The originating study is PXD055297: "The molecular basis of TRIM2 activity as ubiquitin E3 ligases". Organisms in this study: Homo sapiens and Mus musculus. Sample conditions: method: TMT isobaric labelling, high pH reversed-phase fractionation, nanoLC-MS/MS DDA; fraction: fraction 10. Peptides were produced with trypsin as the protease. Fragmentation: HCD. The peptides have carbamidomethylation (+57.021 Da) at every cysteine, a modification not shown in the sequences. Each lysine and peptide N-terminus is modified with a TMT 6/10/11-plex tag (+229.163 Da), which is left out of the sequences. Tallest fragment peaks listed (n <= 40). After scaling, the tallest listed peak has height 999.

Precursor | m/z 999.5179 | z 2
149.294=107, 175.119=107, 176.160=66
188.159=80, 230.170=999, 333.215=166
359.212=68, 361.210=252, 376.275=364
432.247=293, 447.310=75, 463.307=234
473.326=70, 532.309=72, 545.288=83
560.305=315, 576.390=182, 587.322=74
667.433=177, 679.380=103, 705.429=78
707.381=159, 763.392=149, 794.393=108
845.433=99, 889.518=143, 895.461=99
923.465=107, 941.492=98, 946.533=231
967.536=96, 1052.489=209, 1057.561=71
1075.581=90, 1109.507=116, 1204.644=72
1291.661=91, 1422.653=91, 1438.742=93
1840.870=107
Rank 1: MAQFSEEGPSELSK (prob. 0.99)
Molecular formula: C81[13C]8H142N18[15N]2O29S; Theoretical neutral mass: 1997.0181 Da; Precursor mass error: +1.6 ppm; Intensity explained: 75%; Bond coverage: 12 of 13; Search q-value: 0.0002; Protein: Membrane-associated phosphatidylinositol transfer protein 2 (Pitpnm2, Q6ZPQ6); Location: 257-270; Taxon: Mus musculus; Precursor neutral mass: 1997.021 Da; Residues the ladder does not order: P9-S10
Peak identities: y1 = 376.275, y2 = 463.307, y3 = 576.390, y4 = 705.429, y6 = 889.518, y7 = 946.533, y8 = 1075.581, y9 = 1204.644, y10 = 1291.661, y11 = 1438.742, b1 = 361.210, b2 = 432.247, b3 = 560.305, b4 = 707.381, b5 = 794.393, b6 = 923.465, b7 = 1052.489, b8 = 1109.507, b11 = 1422.653, y8-H2O = 1057.561, a1 = 333.215, a3 = 532.309, a4 = 679.380, tag ion = 230.170